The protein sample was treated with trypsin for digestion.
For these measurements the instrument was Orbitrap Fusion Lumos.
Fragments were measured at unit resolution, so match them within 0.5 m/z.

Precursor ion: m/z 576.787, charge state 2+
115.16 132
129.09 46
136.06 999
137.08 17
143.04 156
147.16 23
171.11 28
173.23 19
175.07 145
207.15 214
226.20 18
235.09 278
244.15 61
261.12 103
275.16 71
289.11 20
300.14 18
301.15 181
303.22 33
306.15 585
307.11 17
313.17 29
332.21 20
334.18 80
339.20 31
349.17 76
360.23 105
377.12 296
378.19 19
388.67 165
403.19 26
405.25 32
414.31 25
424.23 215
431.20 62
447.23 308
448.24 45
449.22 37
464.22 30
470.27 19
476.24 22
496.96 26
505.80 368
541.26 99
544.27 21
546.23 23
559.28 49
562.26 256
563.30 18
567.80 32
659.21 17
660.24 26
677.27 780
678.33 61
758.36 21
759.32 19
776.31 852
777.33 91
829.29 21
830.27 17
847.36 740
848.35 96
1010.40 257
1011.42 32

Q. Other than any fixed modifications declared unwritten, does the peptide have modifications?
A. No, none to report.

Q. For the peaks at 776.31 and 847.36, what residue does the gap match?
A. With a residue mass of 71.04, alanine (A) matches the gap of 71.05.

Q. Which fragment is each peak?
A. 175.07 [y1]; 303.22 [y2]; 360.23 [y3]; 447.23 [y4]; 562.26 [y5]; 677.27 [y6]; 339.20 [y6++]; 776.31 [y7]; 388.67 [y7++]; 847.36 [y8]; 424.23 [y8++]; 1010.40 [y9]; 505.80 [y9++]; 541.26 [y10++]; 143.04 [b2]; 306.15 [b3]; 377.12 [b4]; 476.24 [b5]; 544.27 [y5-H2O]; 659.21 [y6-H2O]; 660.24 [y6-NH3]; 758.36 [y7-H2O]; 829.29 [y8-H2O]; 289.11 [b3-NH3]; 115.16 [a2]; 349.17 [a4]; 567.80 [p-H2O++]; 136.06 [immonium Y]; 378.19 [b4 iso1]; 563.30 [y5 iso1]; 777.33 [y7 iso1]; 848.35 [y8 iso1]; 1011.42 [y9 iso1]

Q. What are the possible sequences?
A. AAYAVDDSGKR (99%)

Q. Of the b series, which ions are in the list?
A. b2, b3, b4 and b5.

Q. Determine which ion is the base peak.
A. What appears at m/z 136.06 is immonium Y, namely the immonium ion of tyrosine.